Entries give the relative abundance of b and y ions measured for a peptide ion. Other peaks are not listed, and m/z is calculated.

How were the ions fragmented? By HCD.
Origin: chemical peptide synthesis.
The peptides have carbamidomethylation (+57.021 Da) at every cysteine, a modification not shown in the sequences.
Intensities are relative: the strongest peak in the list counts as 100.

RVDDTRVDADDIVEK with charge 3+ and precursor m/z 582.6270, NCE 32
147.113:21 y1
256.177:1 b2
276.155:18 y2
371.204:6 b3
372.193:3 b6^2
375.224:6 y3
421.728:1 b7^2
479.241:13 b8^2
486.231:55 b4
488.308:5 y4
514.760:2 b9^2
572.273:15 b10^2
603.335:2 y5
629.787:100 b11^2
630.825:54 y11^2
686.329:58 b12^2
688.339:3 y12^2
735.863:48 b13^2
789.399:2 y7
795.386:1 y14^2
800.384:33 b14^2
904.426:2 y8
957.475:2 b8

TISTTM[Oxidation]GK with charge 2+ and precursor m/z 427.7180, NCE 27
147.113:2 y1
215.139:23 b2
351.170:4 y3
452.217:6 y4
553.265:7 y5
640.297:100 y6
753.381:2 y7

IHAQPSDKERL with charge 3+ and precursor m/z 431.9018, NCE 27
132.102:1 y1
251.150:66 b2
273.174:10 y4^2
274.153:1 b5^2
288.203:4 y2
317.669:3 b6^2
322.187:10 b3
330.687:5 y5^2
417.246:20 y3
422.730:99 y7^2
450.246:27 b4
486.759:4 y8^2
522.278:100 y9^2
545.341:22 y4
581.802:6 b10^2
590.807:97 y10^2
660.367:30 y5
747.400:13 y6
749.358:4 b7
844.452:97 y7
972.511:6 y8
1043.548:3 y9

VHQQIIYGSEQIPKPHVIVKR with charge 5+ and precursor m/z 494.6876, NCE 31
175.119:22 y1
237.135:21 b2
247.130:4 b4^2
303.214:5 y2
303.672:5 b5^2
365.193:21 b3
376.250:5 y6^2
402.282:7 y3
424.777:51 y7^2
488.824:8 y8^2
493.252:93 b4
510.975:17 y13^3
515.366:21 y4
529.982:31 y14^3
537.351:100 y9^2
584.337:51 y15^3
593.893:38 y10^2
606.336:88 b5
614.435:13 y5
619.332:2 b16^3
657.922:21 y11^2
719.420:9 b6
722.443:20 y12^2
751.494:7 y6
765.959:21 y13^2
794.470:62 y14^2
848.547:52 y7
876.002:13 y15^2
1073.694:43 y9

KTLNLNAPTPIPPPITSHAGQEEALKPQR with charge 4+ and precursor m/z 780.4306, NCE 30
175.119:18 y1
400.230:31 y3
421.248:5 y7^2
525.801:8 b10^2
528.325:16 y4
587.980:14 y16^3
613.828:10 y11^2
620.331:63 y17^3
641.409:8 y5
652.681:61 y18^3
682.357:13 y12^2
684.404:5 b6
712.446:7 y6
725.873:7 y13^2
755.441:29 b7
776.397:16 y14^2
832.939:8 y15^2
841.489:5 y7
881.466:60 y16^2
929.992:83 y17^2
953.541:35 b9
978.518:100 y18^2
1155.612:17 y10
1163.678:34 b11
1363.708:8 y12

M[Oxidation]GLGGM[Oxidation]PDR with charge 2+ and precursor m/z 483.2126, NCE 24
175.119:5 y1
205.064:27 b2
267.621:1 y4^2
296.131:1 y5^2
318.148:49 b3
324.642:1 y6^2
375.170:6 b4
381.184:7 y7^2
387.199:26 y3
409.695:2 y8^2
432.191:1 b5
534.234:4 y4
579.227:5 b6
591.255:16 y5
648.277:100 y6
761.361:15 y7
791.306:2 b8
818.383:11 y8

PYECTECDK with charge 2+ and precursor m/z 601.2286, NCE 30
147.113:8 y1
261.123:39 b2
262.140:6 y2
390.166:14 b3
422.170:18 y3
550.197:5 b4
551.213:7 y4
552.702:4 y8^2
652.261:17 y5
812.291:42 y6
941.334:100 y7
1055.344:4 b8
1104.397:74 y8

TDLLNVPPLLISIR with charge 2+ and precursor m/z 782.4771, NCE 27
175.119:12 y1
217.082:3 b2
330.166:17 b3
375.235:4 y3
443.250:4 b4
454.800:6 y8^2
557.293:9 b5
656.361:19 b6
811.540:4 y7
908.593:100 y8
1007.661:11 y9
1121.704:18 y10

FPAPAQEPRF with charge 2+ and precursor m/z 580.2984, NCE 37
166.086:8 y1
245.128:36 b2
316.166:9 b3
419.240:41 y3
422.719:34 y7^2
458.238:3 y8^2
506.764:3 y9^2
548.283:7 y4
676.341:23 y5
747.378:33 y6
844.431:100 y7
915.468:47 y8
1012.521:12 y9

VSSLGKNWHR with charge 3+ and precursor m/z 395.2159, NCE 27
156.593:1 y2^2
175.119:11 y1
187.108:10 b2
249.632:1 y3^2
274.140:1 b3
306.654:1 y4^2
312.178:7 y2
370.701:4 y5^2
399.212:25 y6^2
455.754:18 y7^2
498.257:7 y3
499.270:52 y8^2
505.264:1 b9^2
542.786:100 y9^2
612.300:18 y4
686.383:1 b7
740.395:3 y5
797.417:17 y6